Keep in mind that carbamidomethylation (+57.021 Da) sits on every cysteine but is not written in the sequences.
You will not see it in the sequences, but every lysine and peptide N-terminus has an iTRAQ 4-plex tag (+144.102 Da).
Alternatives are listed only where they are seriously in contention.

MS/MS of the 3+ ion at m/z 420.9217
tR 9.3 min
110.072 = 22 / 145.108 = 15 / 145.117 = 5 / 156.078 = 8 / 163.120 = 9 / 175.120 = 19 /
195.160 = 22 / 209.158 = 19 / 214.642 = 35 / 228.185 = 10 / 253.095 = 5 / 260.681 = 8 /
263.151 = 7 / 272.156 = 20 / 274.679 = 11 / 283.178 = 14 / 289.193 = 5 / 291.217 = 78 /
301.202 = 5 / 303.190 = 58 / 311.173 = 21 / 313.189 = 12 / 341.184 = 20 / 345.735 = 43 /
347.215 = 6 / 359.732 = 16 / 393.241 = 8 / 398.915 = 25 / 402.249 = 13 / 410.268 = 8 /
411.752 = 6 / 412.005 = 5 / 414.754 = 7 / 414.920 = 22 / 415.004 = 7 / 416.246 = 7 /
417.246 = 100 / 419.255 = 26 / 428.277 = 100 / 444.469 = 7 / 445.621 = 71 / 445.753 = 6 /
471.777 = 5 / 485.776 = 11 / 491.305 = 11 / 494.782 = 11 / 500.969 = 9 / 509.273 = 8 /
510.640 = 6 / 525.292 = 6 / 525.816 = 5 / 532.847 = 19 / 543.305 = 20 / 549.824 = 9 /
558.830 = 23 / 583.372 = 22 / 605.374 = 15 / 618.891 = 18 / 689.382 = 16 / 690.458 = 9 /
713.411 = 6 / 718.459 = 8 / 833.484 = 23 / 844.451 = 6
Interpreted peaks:
ion	m/z
y1 +K	291.217
y2 +H	428.277
y2(2+)	214.642
y3 +D	543.305
y3(2+)	272.156
y5 +GI	713.411
y6 +M	844.451
b1(2+) +K	209.158
b2(2+) +M	274.679
b3 +G	605.374
b3(2+)	303.190
b4 +I	718.459
b4(2+)	359.732
b5 +D	833.484
b5(2+)	417.246
b6(2+) +H	485.776
y2-H2O	410.268
y3-H2O	525.292
y3-H2O(2+)	263.151
a4	690.458
prec-H2O(3+)	414.920
int DH	253.095
immonium H	110.072
cleaved tag	145.108
Best candidate: KMGIDHK [99%]
Modified residues: only the fixed ones; Elemental formula: C47[13C]9H97N14[15N]3O13S; Theoretical neutral mass: 1259.7385 Da; Precursor error: +3.7 ppm; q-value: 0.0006; From protein: RNA-splicing ligase RtcB homolog (RTCB, Q9Y3I0); Position in protein: 245-251; Organism: Homo sapiens; Precursor neutral mass: 1259.743 Da; Order not shown by the fragments: none

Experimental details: Taxon: Homo sapiens. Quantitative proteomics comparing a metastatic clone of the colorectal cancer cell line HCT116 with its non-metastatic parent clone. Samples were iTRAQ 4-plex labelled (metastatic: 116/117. Recorded for this sample: strain: HCT116; material: cells; health: colorectal cancer; itraq mix: metastatic clone (116, 117) vs non-metastatic parent clone (114, 115). The digestion used trypsin. Acquired on LTQ Orbitrap Velos.